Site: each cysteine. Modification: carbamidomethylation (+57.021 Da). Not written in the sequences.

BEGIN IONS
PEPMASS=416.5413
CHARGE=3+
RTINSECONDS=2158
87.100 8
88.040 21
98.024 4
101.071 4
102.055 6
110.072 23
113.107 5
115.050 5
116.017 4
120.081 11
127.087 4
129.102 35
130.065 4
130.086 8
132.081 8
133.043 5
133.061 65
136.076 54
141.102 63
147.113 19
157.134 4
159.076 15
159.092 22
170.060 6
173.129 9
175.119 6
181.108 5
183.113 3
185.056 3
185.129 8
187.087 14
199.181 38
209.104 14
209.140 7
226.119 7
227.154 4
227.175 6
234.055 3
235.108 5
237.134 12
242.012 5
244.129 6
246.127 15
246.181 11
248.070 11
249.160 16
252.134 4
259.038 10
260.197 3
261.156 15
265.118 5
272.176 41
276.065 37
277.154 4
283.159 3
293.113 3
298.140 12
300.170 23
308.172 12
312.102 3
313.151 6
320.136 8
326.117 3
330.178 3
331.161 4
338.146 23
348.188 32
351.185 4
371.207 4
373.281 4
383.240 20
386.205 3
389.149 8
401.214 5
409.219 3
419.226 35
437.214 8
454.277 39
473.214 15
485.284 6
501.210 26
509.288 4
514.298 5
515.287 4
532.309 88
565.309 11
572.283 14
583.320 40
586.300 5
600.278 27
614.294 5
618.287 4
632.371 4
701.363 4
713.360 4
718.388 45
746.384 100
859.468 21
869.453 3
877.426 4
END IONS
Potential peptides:
- DCIIYEAHVK (prob. 0.99)
Mods: only the fixed ones
Formula: C55H86N14O17S
Monoisotopic mass: 1246.6016 Da
Precursor error: +0.4 ppm
Share of listed intensity explained: 38%
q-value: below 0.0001
Neutral mass: 1246.602 Da
Residues whose order the peaks leave open: D1-C2
Identified fragments: 88.040: a(1), 102.055: imm E, 110.072: imm H, 129.102: y(1)-18, 130.086: y(1)-17, 133.043: imm C(cam), 136.076: imm Y, 147.113: y(1), 246.181: y(2), 248.070: a(2), 276.065: b(2), 283.159: y(5)-18^2, 308.172: int(AHV), 320.136: int(EAH-18), 338.146: int(EAH), 383.240: y(3), 389.149: b(3), 437.214: int(EAHV), 454.277: y(4), 501.210: int(YEAH), 565.309: y(5)-18, 583.320: y(5), 746.384: y(6), 859.468: y(7)
Apparently also in the isolation window: IWLASNK, 2+, precursor 416.24. Ions: 261.156: y(2), 300.170: b(2), 348.188: y(3), 419.226: y(4), 532.309: y(5), 718.388: y(6)

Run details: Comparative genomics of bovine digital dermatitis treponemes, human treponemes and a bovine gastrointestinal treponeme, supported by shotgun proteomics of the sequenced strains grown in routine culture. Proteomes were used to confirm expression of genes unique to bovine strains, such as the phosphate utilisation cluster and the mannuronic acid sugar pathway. Sample details: organism: Treponema phagedenis; material: cell pellet. Enzymatic digestion was performed using trypsin. Acquisition instrument: Q Exactive.